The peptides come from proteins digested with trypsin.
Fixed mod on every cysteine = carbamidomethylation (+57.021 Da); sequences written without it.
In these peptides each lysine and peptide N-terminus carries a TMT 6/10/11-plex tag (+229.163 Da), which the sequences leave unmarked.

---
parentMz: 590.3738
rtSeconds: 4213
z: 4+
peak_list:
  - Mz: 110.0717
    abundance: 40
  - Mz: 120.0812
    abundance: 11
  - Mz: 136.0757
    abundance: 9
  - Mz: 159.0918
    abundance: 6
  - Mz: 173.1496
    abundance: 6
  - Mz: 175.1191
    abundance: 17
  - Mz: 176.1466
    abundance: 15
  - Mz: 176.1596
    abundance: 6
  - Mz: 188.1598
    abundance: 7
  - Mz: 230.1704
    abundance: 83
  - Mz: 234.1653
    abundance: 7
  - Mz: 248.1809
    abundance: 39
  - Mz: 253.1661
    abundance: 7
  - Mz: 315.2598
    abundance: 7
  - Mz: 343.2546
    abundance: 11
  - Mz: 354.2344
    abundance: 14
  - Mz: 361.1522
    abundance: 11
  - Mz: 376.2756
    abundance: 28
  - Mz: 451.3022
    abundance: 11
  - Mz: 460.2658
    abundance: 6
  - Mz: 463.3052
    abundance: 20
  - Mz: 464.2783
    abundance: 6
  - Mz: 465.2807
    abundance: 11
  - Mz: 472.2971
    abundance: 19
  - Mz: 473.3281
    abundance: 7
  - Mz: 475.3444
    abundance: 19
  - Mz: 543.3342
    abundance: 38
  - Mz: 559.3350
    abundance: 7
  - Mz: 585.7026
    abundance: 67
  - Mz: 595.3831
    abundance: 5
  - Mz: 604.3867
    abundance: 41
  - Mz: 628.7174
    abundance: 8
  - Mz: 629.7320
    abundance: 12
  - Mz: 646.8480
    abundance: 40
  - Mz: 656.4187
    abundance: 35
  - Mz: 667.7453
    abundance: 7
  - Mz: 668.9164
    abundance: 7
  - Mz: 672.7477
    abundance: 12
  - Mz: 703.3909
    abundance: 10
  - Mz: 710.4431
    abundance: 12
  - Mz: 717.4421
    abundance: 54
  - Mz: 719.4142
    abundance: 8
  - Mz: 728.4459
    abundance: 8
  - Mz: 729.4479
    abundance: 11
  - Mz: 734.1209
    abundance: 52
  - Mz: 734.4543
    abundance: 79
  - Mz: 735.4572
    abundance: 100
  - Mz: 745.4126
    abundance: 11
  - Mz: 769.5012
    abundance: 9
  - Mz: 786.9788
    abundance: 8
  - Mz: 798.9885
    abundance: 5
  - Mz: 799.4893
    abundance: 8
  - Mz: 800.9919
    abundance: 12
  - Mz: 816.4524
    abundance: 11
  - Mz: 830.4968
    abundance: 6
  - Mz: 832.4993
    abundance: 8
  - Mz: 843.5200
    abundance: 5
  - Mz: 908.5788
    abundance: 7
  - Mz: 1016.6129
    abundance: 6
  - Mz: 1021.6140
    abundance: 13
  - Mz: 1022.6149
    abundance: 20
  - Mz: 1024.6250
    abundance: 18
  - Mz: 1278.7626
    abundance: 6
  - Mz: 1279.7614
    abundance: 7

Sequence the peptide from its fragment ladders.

Neutral precursor mass: 2357.466 Da, from m/z 590.3738 at charge 4+.

y ions, from the C-terminus, starting at water plus a proton (19.018):
y1 376.2756: +357.2578 = K(+229.16)
y2 475.3444: +99.0688 = V
y3 604.3867: +129.0423 = E
y4 719.4142: +115.0275 = D
y5 832.4993: +113.0851 = L/I
Gap from the last y ion to MH+: 1525.97 = a gap, left open

b series from the N-terminal end, starting value H+ (1.007):
b1 343.2546: +342.2473 = L/I with the terminal +229.16
b2 472.2971: +129.0425 = E
b3 543.3342: +71.0371 = A
b4 656.4187: +113.0845 = L/I
b5 769.5012: +113.0825 = L/I

Joining the ladders at b 769.5012 and y 832.4993: 757.48 = a gap, left open

What the steps support is LEALL<gap 757.48>LDEVK; they leave the rest open. Each L may be isoleucine.

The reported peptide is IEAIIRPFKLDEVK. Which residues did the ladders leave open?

The gap of 757.48 is RPFK[+229.1629], calculated 757.480.
The whole peptide comes to 2357.465 Da, against 2357.466 measured.

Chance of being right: 99%
Identified fragments:
ion	m/z
Imm-F	120.0812
intact tag	230.1704
a1	315.2598
b1	343.2546
y1	376.2756
b6^2	463.3052
b2	472.2971
y2	475.3444
b3	543.3342
b11^3	585.7026
y6^2	595.3831
y3	604.3867
b12^3	628.7174
y12^3	629.7320
b4	656.4187
y7^2	668.9164
y13^3	672.7477
y8^2	717.4421
y4	719.4142
b5	769.5012
y9-17^2	786.9788
int. PFKLD	830.4968
y5	832.4993
y10-17^2	843.5200
y11^2	908.5788